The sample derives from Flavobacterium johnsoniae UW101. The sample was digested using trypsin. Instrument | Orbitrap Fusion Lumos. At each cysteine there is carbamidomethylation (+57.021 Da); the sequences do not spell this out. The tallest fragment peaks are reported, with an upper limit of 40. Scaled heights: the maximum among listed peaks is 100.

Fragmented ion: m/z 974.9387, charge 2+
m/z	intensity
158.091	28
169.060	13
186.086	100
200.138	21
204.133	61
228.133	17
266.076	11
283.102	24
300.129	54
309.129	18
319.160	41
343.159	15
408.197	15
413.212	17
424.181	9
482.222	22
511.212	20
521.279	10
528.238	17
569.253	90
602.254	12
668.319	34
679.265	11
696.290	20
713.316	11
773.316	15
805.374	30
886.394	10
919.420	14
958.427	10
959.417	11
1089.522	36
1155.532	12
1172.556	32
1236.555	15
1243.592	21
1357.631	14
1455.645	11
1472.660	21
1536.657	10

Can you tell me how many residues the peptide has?
It contains 18 residues.

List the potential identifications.
NANLDNAM[+15.9949]IGNHVSYDGK 99%

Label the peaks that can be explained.
204.133: y2 | 319.160: y3 | 482.222: y4 | 569.253: y5 | 668.319: y6 | 805.374: y7 | 919.420: y8 | 1089.522: y10 | 1236.555: y11 | 1536.657: y14 | 186.086: b2 | 300.129: b3 | 413.212: b4 | 528.238: b5 | 713.316: b7 | 958.427: y9-H2O | 959.417: y9-NH3 | 1172.556: y11-CH4SO | 1243.592: y12-CH4SO | 1357.631: y13-CH4SO | 1472.660: y14-CH4SO | 169.060: b2-NH3 | 283.102: b3-NH3 | 511.212: b5-NH3 | 696.290: b7-NH3 | 158.091: a2 | 200.138: int(NL-CO) | 228.133: int(NL) | 309.129: int(GNH) | 343.159: int(NLD) | 408.197: int(GNHV)

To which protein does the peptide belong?
Nucleotidyl transferase (Fjoh_1064, A5FL23), residues 308 to 325.